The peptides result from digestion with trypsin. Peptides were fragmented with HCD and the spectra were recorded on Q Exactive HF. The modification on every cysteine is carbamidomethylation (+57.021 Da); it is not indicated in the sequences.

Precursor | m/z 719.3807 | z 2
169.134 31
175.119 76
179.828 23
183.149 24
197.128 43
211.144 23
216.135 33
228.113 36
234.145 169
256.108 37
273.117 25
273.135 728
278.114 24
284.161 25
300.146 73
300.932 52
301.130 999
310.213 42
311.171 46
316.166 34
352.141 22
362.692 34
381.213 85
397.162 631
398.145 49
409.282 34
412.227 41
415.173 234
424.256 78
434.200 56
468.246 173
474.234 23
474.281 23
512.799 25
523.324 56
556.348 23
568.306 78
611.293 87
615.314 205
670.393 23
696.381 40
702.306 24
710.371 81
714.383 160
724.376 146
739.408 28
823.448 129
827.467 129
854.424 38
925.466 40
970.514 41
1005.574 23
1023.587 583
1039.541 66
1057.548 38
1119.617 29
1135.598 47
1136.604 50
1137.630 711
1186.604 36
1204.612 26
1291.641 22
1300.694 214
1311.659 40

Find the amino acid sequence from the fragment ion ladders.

The precursor ion at m/z 719.3807 carries charge 2+, so its neutral mass is 1436.747 Da.

y series (read from the C-terminus; start 19.018, water plus a proton):
y2 234.145: +215.127 = a gap that could be K + S
y3 381.213: +147.068 = F
y4 468.246: +87.033 = S
y5 615.314: +147.068 = F
y6 714.383: +99.069 = V
y7 827.467: +113.084 = L/I
y9 1023.587: +196.120 = a gap that could be P + V
y10 1137.630: +114.043 = N
y11 1300.694: +163.064 = Y
From the last y ion to the intact peptide (MH+): 137.06 = H

b series, reading in from the N-terminus, initial value a proton (1.007):
b2 301.130: +300.123 = a gap that could be H + Y, or N + W
b3 415.173: +114.043 = N
b5 611.293: +196.120 = a gap that could be P + V
b6 724.376: +113.083 = L/I
b7 823.448: +99.072 = V
b8 970.514: +147.066 = F
b9 1057.548: +87.034 = S
b10 1204.612: +147.064 = F
b11 1291.641: +87.029 = S
How far from the last b ion to MH+ minus water? 128.10 = K

Partial sequence: HYN[196.120]LVFSFSK. Each L may be isoleucine.

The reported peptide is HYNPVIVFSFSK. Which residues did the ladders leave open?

PV weighs 196.121, for the gap of 196.120.
The peptide's calculated mass is 1436.745 Da.

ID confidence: almost certain, 99%
Annotated peaks: int PV-CO at 169.13, int PV at 197.13, y2-H2O at 216.14, y2 at 234.15, a2 at 273.14, int YN at 278.11, b2 at 301.13, int PVI at 310.21, int NPV at 311.17, b6++ at 362.69, y3 at 381.21, b3-H2O at 397.16, b3-NH3 at 398.15, int PVIV at 409.28, b7++ at 412.23, b3 at 415.17, int NPVI at 424.26, y4 at 468.25, int YNPV at 474.23, int PVIVF at 556.35, b5 at 611.29, y5 at 615.31, a6 at 696.38, p-H2O++ at 710.37, y6 at 714.38, b6 at 724.38, b7 at 823.45, y7 at 827.47, b8 at 970.51, y9-H2O at 1005.57, y9 at 1023.59, b9-H2O at 1039.54, b9 at 1057.55, y10-H2O at 1119.62, y10 at 1137.63, b10-H2O at 1186.60, b10 at 1204.61, b11 at 1291.64, y11 at 1300.69